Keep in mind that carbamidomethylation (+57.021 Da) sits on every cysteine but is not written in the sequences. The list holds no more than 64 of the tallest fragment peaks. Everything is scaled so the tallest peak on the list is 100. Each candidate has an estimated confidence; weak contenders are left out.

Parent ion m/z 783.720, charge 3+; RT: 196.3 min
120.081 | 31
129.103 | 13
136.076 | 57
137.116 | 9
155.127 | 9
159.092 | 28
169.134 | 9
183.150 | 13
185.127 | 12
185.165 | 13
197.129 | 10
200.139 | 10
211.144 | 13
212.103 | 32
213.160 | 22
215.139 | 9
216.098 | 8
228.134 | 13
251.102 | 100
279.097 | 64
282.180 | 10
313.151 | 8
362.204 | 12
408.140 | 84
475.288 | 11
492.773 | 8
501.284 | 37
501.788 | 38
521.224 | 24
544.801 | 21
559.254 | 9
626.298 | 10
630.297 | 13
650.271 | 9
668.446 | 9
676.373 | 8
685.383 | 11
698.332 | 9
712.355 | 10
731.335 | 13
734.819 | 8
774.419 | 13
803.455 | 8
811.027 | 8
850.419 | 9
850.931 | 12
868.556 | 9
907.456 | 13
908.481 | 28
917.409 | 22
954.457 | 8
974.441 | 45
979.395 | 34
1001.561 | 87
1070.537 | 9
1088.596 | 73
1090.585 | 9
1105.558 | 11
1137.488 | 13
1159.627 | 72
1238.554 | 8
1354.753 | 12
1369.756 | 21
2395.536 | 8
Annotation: 362.204 y4, 475.288 y5 +L, 803.455 y8 +NTL, 1001.561 y10 +PT, 501.284 y10^2, 1088.596 y11 +S, 544.801 y11^2, 1159.627 y12 +A, 1369.756 y14 +PL, 685.383 y14^2, 279.097 b2 +DY, 408.140 b3 +E, 521.224 b4 +I, 650.271 b5 +E, 979.395 b8 +SQN, 129.103 y1-H2O, 200.139 y2-H2O, 492.773 y10-NH3^2, 676.373 y14-H2O^2, 251.102 a2, 183.150 int(PL-CO), 185.127 int(LA), 197.129 int(TL-H2O), 211.144 int(PL), 212.103 int(NP), 215.139 int(TL), 216.098 int(SQ), 282.180 int(PLA), 313.151 int(PTN), 136.076 Y immonium, 501.788 y10^2 iso1
Interpretation: DYEIESQNPLASPTNTLLGSAK picked at isotope +1
Posterior probability: 0.60
Other possibilities: DYEIESQN(deam)PLASPTNTLLGSAK, probability 0.15; DYEIESQ(deam)NPLASPTNTLLGSAK, probability 0.10
Protein: FMR1-interacting protein NUFIP2 (NUFIP2, Q7Z417)
Residues: 618-639
Protein's organism: Homo sapiens

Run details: The sample derives from Homo sapiens. Cleavage enzyme: trypsin. Note that fragmentation was by HCD.